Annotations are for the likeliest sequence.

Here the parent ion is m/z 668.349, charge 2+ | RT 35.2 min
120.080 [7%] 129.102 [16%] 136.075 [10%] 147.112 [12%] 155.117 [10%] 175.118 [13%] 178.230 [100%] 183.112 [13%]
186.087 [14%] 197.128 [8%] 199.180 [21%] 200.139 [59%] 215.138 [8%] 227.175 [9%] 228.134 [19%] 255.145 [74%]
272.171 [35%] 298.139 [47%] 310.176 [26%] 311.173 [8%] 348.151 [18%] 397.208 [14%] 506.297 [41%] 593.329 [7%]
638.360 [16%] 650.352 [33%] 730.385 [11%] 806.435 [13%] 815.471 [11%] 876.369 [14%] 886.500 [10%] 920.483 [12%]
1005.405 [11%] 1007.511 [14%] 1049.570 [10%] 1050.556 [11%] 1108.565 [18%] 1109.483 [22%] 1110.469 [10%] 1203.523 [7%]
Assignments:
200.14	a2
506.30	y4
650.35	y6
310.18	y2
228.13	b2
1108.57	y11
129.10	y1-18
1007.51	y10
806.44	y8
920.48	y9
147.11	y1
136.08	immonium Y
311.17	b3-18
593.33	y5
Peptide: NLTSNGVGSPVYK (firm, 99%)
Molecular formula: C58H94N16O20; Share of listed intensity explained: 35%; Bonds covered: 9 of 12; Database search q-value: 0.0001; Observed mass: 1334.683 Da

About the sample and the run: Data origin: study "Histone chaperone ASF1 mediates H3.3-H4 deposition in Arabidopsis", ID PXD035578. Origin (species): Arabidopsis thaliana. Recorded for this sample: strain: Col-0; method: IP-MS, 140 min gradient, Orbitrap. Proteins were proteolysed with trypsin. Which fragmentation method? HCD.